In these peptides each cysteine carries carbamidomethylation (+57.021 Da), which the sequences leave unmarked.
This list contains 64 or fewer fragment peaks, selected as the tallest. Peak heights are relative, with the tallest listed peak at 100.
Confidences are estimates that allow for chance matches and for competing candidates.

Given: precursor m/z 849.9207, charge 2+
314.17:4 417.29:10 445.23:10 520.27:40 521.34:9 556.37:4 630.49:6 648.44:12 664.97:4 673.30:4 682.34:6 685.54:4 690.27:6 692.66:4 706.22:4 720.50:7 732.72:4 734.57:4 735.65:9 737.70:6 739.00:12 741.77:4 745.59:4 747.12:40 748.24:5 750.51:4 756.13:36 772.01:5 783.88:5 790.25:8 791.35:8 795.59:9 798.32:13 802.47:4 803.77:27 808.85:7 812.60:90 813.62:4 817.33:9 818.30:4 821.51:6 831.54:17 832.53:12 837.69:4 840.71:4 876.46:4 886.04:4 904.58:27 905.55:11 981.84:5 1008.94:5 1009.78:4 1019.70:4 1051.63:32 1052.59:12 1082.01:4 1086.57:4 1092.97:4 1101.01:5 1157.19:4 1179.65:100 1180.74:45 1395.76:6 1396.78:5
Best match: FRCPETLFQPSFIG (prob. 99%)
Modified residues: only the fixed ones | Calculated mass: 1697.8236 Da | Precursor mass error: +1.9 ppm | Explained intensity: 64% | Bonds covered: 8 of 13 | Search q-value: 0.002 | Observed mass: 1697.827 Da | Specificity: one end was not made by the enzyme
Explained peaks: y5 520.27, y5 13C 521.34, y6-H2O 630.49, y6 648.44, b5-NH3 673.30, b5 690.27, b12-H2O^2 747.12, b12^2 756.13, b6 791.35, y7 795.59, b13^2 812.60, b7 904.58, b7 13C 905.55, b8 1051.63, b8 13C 1052.59, b9 1179.65, b9 13C 1180.74, y12 1395.76, y12 13C 1396.78

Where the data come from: In terms of species, the sample is from Sus scrofa domesticus. Proteomic characterisation of the extracellular matrix extracted from decellularised porcine breast fatty tissue, used to make hydrogels and porous scaffolds for spatial culture of human breast cells. Decellularisation with detergents (conventional method versus a modified method) was followed by protein extraction with a urea/thiourea gradient and LC-MS/MS identification. Experimental condition: material: decellularized breast fatty tissue extracellular matrix. Peptides were produced with trypsin as the protease. Recorded on LTQ Orbitrap Elite. Low-resolution MS/MS; allow 0.5 m/z on fragment masses.